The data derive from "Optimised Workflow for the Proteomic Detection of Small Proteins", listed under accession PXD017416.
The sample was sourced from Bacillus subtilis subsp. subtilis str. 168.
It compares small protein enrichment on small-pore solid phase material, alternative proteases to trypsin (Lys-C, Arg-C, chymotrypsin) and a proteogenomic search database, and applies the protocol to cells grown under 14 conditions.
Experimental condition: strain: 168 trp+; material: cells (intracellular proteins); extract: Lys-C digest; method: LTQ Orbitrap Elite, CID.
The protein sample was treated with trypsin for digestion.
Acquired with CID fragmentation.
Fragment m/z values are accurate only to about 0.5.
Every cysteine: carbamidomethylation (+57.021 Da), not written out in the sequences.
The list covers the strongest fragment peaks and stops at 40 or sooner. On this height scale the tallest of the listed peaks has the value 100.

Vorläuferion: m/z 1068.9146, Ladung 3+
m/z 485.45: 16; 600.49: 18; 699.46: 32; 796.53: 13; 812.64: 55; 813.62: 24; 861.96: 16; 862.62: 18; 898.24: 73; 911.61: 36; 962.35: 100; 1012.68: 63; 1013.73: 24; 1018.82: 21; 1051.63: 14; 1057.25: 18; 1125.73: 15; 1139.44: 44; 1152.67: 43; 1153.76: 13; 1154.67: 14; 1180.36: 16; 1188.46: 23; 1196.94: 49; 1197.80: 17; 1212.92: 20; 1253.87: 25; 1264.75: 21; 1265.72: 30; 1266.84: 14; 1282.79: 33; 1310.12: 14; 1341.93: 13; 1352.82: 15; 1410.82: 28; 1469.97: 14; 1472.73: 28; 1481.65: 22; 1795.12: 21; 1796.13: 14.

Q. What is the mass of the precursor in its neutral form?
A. It comes to 3203.722 Da, via (m/z − 1.00728) × 3.

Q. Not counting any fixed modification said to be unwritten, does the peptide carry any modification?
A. No, none.

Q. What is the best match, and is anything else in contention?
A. QSQQDLIDQLLKPEVQESLTVLVDQLPK
Est. probability: 99%

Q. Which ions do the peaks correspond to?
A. [(485.45, "y4"), (600.49, "y5"), (699.46, "y6"), (812.64, "y7"), (911.61, "y8"), (1012.68, "y9"), (1125.73, "y10"), (1212.92, "y11"), (1341.93, "y12"), (1469.97, "y13"), (1795.12, "y16"), (898.24, "y16++"), (962.35, "y17++"), (1018.82, "y18++"), (1139.44, "y20++"), (1196.94, "y21++"), (1310.12, "y23++"), (1282.79, "b11"), (1410.82, "b12"), (1481.65, "b26++"), (796.53, "b7-NH3"), (1152.67, "b10-NH3"), (1264.75, "b11-H2O"), (1265.72, "b11-NH3"), (1188.46, "b21-H2O++ or y21-NH3++"), (1013.73, "y9 iso1"), (1153.76, "b10-NH3 iso1"), (1266.84, "b11-NH3 iso1"), (1796.13, "y16 iso1")]

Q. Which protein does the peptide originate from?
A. Uncharacterized protein YjlC (yjlC, O34633), residues 14 to 41.

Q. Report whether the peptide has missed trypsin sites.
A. None were missed.

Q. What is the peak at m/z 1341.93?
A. The ion y12 accounts for m/z 1341.93: the last 12 residues (ESLTVLVDQLPK), charge 1+.